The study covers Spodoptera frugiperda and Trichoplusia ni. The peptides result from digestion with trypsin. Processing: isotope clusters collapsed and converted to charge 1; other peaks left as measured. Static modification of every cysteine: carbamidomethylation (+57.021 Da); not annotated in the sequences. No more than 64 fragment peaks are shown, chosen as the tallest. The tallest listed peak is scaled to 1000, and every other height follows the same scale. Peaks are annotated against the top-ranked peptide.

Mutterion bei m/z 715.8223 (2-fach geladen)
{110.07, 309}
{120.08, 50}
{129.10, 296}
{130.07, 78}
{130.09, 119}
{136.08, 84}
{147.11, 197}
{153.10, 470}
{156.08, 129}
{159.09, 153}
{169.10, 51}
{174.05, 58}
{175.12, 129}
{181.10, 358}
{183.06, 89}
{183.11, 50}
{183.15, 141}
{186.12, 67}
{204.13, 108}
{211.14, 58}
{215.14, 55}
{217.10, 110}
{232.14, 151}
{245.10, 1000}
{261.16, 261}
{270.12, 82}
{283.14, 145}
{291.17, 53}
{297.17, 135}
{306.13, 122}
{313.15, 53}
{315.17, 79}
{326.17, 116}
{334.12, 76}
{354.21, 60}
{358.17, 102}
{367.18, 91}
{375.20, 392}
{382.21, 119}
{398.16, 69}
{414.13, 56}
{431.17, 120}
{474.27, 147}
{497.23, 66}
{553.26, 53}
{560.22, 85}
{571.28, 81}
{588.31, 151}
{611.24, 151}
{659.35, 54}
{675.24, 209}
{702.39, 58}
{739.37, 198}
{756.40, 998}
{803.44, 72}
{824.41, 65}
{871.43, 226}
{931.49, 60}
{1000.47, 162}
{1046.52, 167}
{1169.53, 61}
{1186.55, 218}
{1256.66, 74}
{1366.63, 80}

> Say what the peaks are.
y1 +K (147.11) | y2 +G (204.13) | y3 +G (261.16) | y4 +N (375.20) | y5 +V (474.27) | y6 +N (588.31) | y7 +A (659.35) | y8 +P (756.40) | y9 +D (871.43) | y10 +E (1000.47) | y11 +W (1186.55) | b2 +PM(ox) (245.10) | b3 +W (431.17) | b4 +E (560.22) | b5 +D (675.24) | y1-H2O (129.10) | y1-NH3 (130.09) | y2-H2O (186.12) | y4-NH3 (358.17) | y6-NH3 (571.28) | y8-NH3 (739.37) | y11-NH3 (1169.53) | b2-CH4SO (181.10) | b3-CH4SO (367.18) | b5-CH4SO (611.24) | a2 (217.10) | int. PA (169.10) | int. PAN (283.14) | int. M(ox)W-CO (306.13) | int. M(ox)W (334.12) | int. PANV (382.21) | int. DPAN (398.16) | Imm-W (159.09)

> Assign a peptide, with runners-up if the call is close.
PM(ox)WEDPANVNGGK (confidence 95%) or P(ox)MWEDPANVNGGK (confidence 5%)

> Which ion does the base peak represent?
m/z 245.10, ion b2, the first 2 residues (PM), charge 1+.

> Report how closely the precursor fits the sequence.
The theoretical m/z is 715.8221, which gives an error of +0.3 ppm.

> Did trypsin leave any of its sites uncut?
No missed sites.

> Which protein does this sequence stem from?
eIF-4F 25 kDa subunit (LOC118269524, A0A2H1VPE5, Spodoptera frugiperda), residues 128 to 140; it is shared, with other genes numbering 1.